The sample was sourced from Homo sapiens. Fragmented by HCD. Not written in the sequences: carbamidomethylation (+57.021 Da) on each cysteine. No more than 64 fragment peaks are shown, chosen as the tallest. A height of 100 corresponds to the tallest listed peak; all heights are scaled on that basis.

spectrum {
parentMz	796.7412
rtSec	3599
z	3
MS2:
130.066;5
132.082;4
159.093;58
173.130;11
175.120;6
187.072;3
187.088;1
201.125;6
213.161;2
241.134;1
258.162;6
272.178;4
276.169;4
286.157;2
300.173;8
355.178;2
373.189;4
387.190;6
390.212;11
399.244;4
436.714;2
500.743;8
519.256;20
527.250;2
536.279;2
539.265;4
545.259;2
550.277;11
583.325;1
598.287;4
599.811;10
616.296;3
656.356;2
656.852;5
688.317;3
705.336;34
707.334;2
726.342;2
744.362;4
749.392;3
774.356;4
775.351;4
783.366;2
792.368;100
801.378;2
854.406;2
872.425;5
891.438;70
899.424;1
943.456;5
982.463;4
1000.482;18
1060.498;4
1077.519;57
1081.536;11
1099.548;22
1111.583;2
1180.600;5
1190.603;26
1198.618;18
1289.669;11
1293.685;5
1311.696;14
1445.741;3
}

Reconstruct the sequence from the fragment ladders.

The precursor sits at m/z 796.7412 with charge 3+, so the neutral mass is 2387.202 Da.

y series, read from the C-terminus, beginning at water plus a proton (19.018):
y1 175.120: +156.102 = R
y2 276.169: +101.049 = T
y3 390.212: +114.043 = N
y4 519.256: +129.044 = E
y5 705.336: +186.080 = W
y6 792.368: +87.032 = S
y7 891.438: +99.070 = V
y8 1077.519: +186.081 = W
y9 1190.603: +113.084 = L/I
y10 1289.669: +99.066 = V
Whole peptide (MH+) minus the last y ion: 1098.54 = a gap, not read here

The b ions, taken from the N-terminus, build up from a proton (1.007):
b2 201.125: +200.118 = a mass that would fit L/I + S, or T + V
b(n) 387.190: +186.065 = a mass that would fit W, or A + D, or E + G
b(n) 545.259: +158.069 = a mass that would fit A + S, or G + T
b(n) 616.296: +71.037 = A
b(n) 744.362: +128.066 = Q
b(n) 801.378: +57.016 = G
b(n) 872.425: +71.047 = A
b(n) 943.456: +71.031 = A
b(n) 1000.482: +57.026 = G
b(n) 1099.548: +99.066 = V
b(n) 1198.618: +99.070 = V
b(n) 1311.696: +113.078 = L/I

These steps get as far as (200.118 Da)(186.065 Da)(158.069 Da)AQGAAGVVLWVSWENTR, leaving the gaps open. L is written for L/I.

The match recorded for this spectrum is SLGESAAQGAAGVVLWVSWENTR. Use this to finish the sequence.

SL accounts for the 200.118 gap (calc. 200.116).
GE accounts for the 186.065 gap (calc. 186.064).
SA accounts for the 158.069 gap (calc. 158.069).
Calculated mass 2387.187 Da; observed 2387.202 Da.

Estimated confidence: very strong, 99%
Assignments: 159.09 immonium W, 173.13 a2, 175.12 y1, 187.07 int GE, 201.13 b2, 213.16 int VL, 258.16 y2-H2O, 272.18 int LW-CO, 276.17 y2, 286.16 int WV, 300.17 int LW, 373.19 y3-NH3, 387.19 b4, 390.21 y3, 399.24 int VLW, 519.26 y4, 527.25 b6-H2O, 539.27 y8^2, 545.26 b6, 598.29 b7-H2O, 616.30 b7, 688.32 y5-NH3, 705.34 y5, 726.34 b8-H2O, 744.36 b8, 774.36 y6-H2O, 775.35 y6-NH3, 783.37 b9-H2O, 792.37 y6, 801.38 b9, 854.41 b10-H2O, 872.43 b10, 891.44 y7, 943.46 b11, 982.46 b12-H2O, 1000.48 b12, 1060.50 y8-NH3, 1077.52 y8, 1081.54 b13-H2O, 1099.55 b13, 1180.60 b14-H2O, 1190.60 y9, 1198.62 b14, 1289.67 y10, 1293.69 b15-H2O, 1311.70 b15